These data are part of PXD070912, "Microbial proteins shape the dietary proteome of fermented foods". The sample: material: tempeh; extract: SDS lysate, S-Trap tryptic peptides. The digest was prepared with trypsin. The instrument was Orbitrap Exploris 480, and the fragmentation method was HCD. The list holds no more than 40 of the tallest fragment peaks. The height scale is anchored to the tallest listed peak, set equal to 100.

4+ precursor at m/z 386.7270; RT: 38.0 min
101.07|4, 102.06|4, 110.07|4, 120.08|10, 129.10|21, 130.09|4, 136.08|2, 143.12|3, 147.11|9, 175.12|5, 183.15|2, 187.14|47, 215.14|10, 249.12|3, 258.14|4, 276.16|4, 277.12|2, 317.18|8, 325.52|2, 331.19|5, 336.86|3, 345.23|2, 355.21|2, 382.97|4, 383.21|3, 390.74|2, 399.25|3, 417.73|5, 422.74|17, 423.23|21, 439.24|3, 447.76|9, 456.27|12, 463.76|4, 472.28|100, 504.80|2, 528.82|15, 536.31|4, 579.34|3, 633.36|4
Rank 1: KKPEKVSNPLFEK
Assignment confidence: 99%
Molecular formula: C71H118N18O20
Precursor error: +1.2 ppm
Explained intensity: 33%
Bonds covered: 7 of 12
Peak labels:
101.07|4 (none), 102.06|4 (immonium E), 110.07|4 (none), 120.08|10 (immonium F), 129.10|21 (b2^2), 130.09|4 (y1-NH3), 136.08|2 (none), 143.12|3 (none), 147.11|9 (y1), 175.12|5 (none), 183.15|2 (none), 187.14|47 (none), 215.14|10 (none), 249.12|3 (none), 258.14|4 (y2-H2O), 276.16|4 (y2), 277.12|2 (none), 317.18|8 (y5^2), 325.52|2 (none), 331.19|5 (none), 336.86|3 (b9^3), 345.23|2 (none), 355.21|2 (none), 382.97|4 (none), 383.21|3 (none), 390.74|2 (b7-NH3^2), 399.25|3 (b7^2), 417.73|5 (none), 422.74|17 (none), 423.23|21 (y3), 439.24|3 (none), 447.76|9 (b8-NH3^2), 456.27|12 (b8^2), 463.76|4 (none), 472.28|100 (none), 504.80|2 (b9^2), 528.82|15 (none), 536.31|4 (y4), 579.34|3 (none), 633.36|4 (y5)